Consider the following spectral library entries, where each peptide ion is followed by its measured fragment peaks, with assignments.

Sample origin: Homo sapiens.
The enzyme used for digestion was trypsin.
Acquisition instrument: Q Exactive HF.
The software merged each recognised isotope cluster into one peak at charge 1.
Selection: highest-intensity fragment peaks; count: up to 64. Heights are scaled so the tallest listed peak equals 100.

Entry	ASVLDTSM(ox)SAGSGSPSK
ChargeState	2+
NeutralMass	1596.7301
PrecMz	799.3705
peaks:
147.112, 27 [y1]
159.113, 12
175.119, 11
183.658, 8
211.328, 11
217.360, 100
226.154, 9
240.133, 68 [b3-18]
254.149, 11
258.107, 9
258.145, 31 [b3]
285.154, 12
294.181, 10
297.153, 12
304.498, 18
307.525, 10
331.197, 38 [y3]
382.211, 11
418.229, 33 [y4]
465.206, 21
493.236, 11
536.271, 11
546.271, 16
554.258, 46
564.273, 40
619.302, 34 [y7]
653.318, 18
680.373, 11
690.324, 19
723.828, 13
777.368, 17 [y9]
947.445, 21 [y11-64]
1011.431, 24 [y11]
1048.472, 12
1163.498, 43
1227.506, 23 [y13]
1276.568, 14
1340.586, 14 [y14]
1532.695, 55
1590.772, 11
$$$$
Certainty: 99%

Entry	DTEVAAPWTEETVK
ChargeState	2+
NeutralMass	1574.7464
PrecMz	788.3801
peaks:
147.113, 8 [y1]
155.082, 5
171.113, 9 [VA internal]
172.072, 4
173.129, 4 [TV-28 internal]
175.119, 9
183.114, 5 [TV-18 internal]
189.088, 12 [a2]
199.071, 40 [b2-18]
199.181, 18
201.124, 14 [TV internal]
213.087, 7 [TE-18 internal]
217.083, 18 [b2]
227.175, 8
229.119, 7 [EV internal]
230.113, 11
231.097, 10 [TE internal]
242.150, 4 [VAA internal]
256.144, 4 [PW-28 internal]
282.142, 8
284.139, 9 [PW internal]
300.120, 5
312.152, 7
328.113, 51 [b3-18]
330.167, 6 [TEV internal]
346.124, 44 [b3]
347.229, 5 [y3]
357.177, 5
367.174, 4
385.181, 8
399.152, 5
427.181, 8 [b4-18]
445.192, 16 [b4]
459.258, 16
462.229, 4
476.272, 7 [y4]
498.219, 8 [b5-18]
514.231, 9 [PWTE internal]
516.230, 9 [b5]
560.279, 7
591.274, 4
605.313, 10 [y5]
643.269, 15 [PWTEE internal]
704.358, 10
706.363, 19 [y6]
714.321, 7
726.304, 17
744.312, 5
819.378, 17
825.377, 7
918.456, 8
964.463, 5
971.480, 6 [y8-18]
989.495, 100 [y8]
1005.476, 8
1060.530, 31 [y9]
1093.515, 7
1106.518, 12
1131.568, 40 [y10]
1221.550, 8
1230.621, 5
1332.613, 12
1349.612, 18
1350.632, 10
$$$$
Certainty: 99%